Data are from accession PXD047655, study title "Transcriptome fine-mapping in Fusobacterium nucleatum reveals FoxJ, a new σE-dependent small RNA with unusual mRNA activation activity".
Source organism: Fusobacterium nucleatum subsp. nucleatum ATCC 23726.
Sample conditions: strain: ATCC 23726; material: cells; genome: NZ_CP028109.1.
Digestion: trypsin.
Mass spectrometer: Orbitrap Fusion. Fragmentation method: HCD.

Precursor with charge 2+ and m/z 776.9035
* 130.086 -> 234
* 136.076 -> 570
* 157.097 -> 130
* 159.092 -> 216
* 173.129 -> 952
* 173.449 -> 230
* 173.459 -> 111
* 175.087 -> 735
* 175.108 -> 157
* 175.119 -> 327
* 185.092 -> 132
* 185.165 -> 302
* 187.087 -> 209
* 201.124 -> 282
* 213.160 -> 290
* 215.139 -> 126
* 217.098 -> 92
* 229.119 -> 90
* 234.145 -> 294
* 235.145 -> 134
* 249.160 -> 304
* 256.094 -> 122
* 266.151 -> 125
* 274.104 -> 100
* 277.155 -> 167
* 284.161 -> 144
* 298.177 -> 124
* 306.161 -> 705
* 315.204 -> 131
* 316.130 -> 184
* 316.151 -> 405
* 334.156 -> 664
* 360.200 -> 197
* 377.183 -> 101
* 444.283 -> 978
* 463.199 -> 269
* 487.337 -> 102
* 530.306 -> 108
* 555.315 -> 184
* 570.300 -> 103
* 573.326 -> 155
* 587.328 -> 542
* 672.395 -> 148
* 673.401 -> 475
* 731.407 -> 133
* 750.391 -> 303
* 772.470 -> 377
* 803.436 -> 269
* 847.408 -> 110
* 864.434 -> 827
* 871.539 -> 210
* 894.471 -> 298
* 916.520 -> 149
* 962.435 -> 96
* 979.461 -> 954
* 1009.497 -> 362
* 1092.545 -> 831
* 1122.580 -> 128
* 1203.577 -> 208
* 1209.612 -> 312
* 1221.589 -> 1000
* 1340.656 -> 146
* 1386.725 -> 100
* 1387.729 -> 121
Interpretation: SIDASYIMVEPLSK
Posterior probability: 0.99
Lower-ranked matches: nothing close
Elemental formula: C69H113N15O23S
Calculated mass: 1551.7854 Da
Precursor mass error: +4.5 ppm
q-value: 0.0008
Taxon: Fusobacterium nucleatum
Observed mass: 1551.792 Da
Peaks accounted for: y4 444.28; a2 173.13; imm(Y) 136.08; b3 316.15; y2 234.15; b2 201.12; y7 803.44; y1-NH3 130.09; y5-H2O 555.32; y5 573.33; y8 916.52; y6 672.40; int. PLS 298.18; int. DAS-H2O 256.09; int. DAS 274.10
Likely interfering peptide: FWEIDNYGGIGQR (2+, m/z 777.87): y1 175.12; b2 334.16; y3 360.20; b3 463.20; y5 530.31; y6 587.33; y7 750.39; y8 864.43; y9 979.46; y10 1092.55; y11 1221.59